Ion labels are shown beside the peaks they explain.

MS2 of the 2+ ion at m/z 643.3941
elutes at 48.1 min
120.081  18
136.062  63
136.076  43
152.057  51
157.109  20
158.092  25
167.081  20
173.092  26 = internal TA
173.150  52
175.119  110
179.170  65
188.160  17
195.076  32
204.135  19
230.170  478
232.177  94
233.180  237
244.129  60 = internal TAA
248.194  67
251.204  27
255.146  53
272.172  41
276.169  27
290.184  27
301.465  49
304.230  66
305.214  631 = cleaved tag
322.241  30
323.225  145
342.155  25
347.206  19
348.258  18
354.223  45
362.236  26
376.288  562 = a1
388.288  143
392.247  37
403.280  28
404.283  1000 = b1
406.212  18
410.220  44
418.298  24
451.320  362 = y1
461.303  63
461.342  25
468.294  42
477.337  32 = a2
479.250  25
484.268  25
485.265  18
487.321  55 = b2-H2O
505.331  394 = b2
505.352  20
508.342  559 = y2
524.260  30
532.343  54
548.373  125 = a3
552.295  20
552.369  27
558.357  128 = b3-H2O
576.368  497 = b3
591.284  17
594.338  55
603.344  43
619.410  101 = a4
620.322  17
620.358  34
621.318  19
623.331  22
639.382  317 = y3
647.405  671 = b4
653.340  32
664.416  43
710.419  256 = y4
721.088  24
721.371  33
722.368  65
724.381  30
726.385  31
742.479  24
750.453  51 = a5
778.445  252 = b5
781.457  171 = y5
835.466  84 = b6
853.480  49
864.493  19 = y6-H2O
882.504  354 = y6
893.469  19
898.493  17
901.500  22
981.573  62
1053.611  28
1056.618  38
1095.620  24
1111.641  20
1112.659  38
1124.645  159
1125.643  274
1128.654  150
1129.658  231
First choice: (+304.21)-VTAAMGK(+304.21)
Assignment confidence: 0.99
Formula: C44[13C]14H102N10[15N]4O15S | Calculated monoisotopic mass: 1284.7721 Da | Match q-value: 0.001 | Species: Mus musculus | Observed mass: 1284.774 Da

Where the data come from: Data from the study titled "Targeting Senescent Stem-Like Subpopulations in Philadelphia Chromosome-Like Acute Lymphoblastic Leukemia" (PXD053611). Sample source (organism): Mus musculus. Cells were lysed, digested, desalted and labelled with TMT16, then pooled. The pool was separated by high-pH HPLC into 40 fractions concatenated to 20. Phosphopeptides were enriched with TiO2 and analysed on a Q Exactive HF. Conditions of this sample: run type: fraction series; material: leukemia cells from xenograft; health: CRLF2-rearranged Ph-like B-cell acute lymphoblastic leukemia; treatment: ruxolitinib in vivo; extract: TiO2 phosphopeptide enrichment; mixed channels: ruxolitinib 0, 3, 7, 28, 56 days in two xenograft models; fraction: 14. Proteolytic enzyme: trypsin. Instrument: Q Exactive HF; fragmentation: HCD.